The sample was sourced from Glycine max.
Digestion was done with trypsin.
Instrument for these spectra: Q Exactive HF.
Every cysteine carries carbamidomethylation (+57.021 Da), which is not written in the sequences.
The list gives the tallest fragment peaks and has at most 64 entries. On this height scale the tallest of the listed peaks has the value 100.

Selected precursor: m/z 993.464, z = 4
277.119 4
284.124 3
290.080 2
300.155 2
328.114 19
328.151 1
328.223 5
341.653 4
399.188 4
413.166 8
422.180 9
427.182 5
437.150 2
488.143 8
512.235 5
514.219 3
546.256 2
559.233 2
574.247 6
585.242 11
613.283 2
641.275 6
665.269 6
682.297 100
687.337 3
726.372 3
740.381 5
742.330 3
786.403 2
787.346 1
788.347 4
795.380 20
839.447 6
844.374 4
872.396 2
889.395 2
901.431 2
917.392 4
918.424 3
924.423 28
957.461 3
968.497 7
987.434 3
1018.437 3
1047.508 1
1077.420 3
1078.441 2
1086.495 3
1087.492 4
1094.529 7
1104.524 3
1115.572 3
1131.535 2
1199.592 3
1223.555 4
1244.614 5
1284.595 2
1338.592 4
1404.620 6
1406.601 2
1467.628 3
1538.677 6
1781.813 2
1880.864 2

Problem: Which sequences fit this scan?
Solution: LITPEGEVEFECPDDVFIVDKAEDEGIELPYSCR (99%)

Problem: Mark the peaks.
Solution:
277.119  EF internal
284.124  y4-H2O(2+)
290.080  EC internal
300.155  EGI internal
328.114  PDD internal
328.151  TPE internal
328.223  b3
341.653  y5(2+)
413.166  PEGE internal
422.180  y3
427.182  PDDV internal
437.150  FEC internal
488.143  CPDD internal
512.235  PEGEV internal
574.247  PDDVF internal
585.242  y4
641.275  PEGEVE internal
665.269  y5-NH3
682.297  y5
687.337  PDDVFI internal
740.381  b7
795.380  y6
839.447  b8
924.423  y7
968.497  b9
1094.529  y9
1115.572  b10
1223.555  y10
1244.614  b11
1338.592  y11
1404.620  b12
1467.628  y12
1538.677  y13
1781.813  y15
1880.864  y16

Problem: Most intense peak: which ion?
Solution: The identity of the m/z 682.297 peak is y5: the last 5 residues (PYSCR), charge 1+.

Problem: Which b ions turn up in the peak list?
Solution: b3, b7, b8, b9, b10, b11 and b12.

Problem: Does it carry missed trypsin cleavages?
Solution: Number missed: 1, directly after K21.